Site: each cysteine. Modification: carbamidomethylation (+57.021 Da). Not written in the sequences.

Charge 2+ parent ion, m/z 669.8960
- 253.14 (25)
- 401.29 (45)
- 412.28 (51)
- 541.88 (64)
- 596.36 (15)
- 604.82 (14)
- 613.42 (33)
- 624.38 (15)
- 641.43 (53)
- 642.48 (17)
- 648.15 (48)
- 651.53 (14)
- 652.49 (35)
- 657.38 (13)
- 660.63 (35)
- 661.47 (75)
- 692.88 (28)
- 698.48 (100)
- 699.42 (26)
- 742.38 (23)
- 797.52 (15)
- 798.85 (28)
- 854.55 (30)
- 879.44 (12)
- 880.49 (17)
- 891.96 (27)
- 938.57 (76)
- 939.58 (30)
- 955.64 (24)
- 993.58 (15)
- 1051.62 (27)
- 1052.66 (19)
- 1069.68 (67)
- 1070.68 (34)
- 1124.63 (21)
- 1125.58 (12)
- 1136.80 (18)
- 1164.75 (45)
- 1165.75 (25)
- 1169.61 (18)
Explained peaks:
* 401.29 = y3 +LLR
* 698.48 = y6 +PAE
* 797.52 = y7 +V
* 854.55 = y8 +G
* 955.64 = y9 +T
* 1069.68 = y10 +N
* 613.42 = y11++ +R
* 641.43 = b6
* 938.57 = b9 +PAE
* 1051.62 = b10 +L
* 1164.75 = b11 +L
* 253.14 = b2-NH3
* 624.38 = b6-NH3
* 660.63 = precursor-H2O++
* 642.48 = b6 13C
* 699.42 = y6 13C
* 939.58 = b9 13C
* 1070.68 = y10 13C
* 1165.75 = b11 13C
Peptide: IRNTGVPAELLR
Conf.: 99%
Modified residues: none
Precursor error: -0.4 ppm
Cleavages seen: 9 of 11
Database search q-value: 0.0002
From protein: 2-oxoglutarate dehydrogenase, mitochondrial (CHLRE_12g537200v5, A0A2K3D581)
Residues: 597-608
Precursor neutral mass: 1337.777 Da

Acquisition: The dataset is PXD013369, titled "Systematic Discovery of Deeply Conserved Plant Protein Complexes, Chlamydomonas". The biological source of the sample is Chlamydomonas reinhardtii. Native lysis (liquid N2 grinding, freeze-thaw, NP40 buffer, sonication) or CelLytic PN nuclear extraction; SEC (BioSep-SEC-s4000) or mixed-bed ion exchange (PolyWAX-PolyWAX-PolyCAT); trypsin digestion (SP3 or in solution); C18 desalting; 75 min topspeed CID LC-MS/MS on Orbitrap Fusion or Fusion Lumos. Conditions of this sample: run type: fraction series; strain: UTEX 2337 (cell wall-less); material: whole cells; extract: nuclear extract (CelLytic PN kit); method: size exclusion fractionation (BioSep-SEC-s4000), Orbitrap Fusion; fraction: 27. The digest was prepared with trypsin. Expect fragment mass errors of up to 0.5 m/z.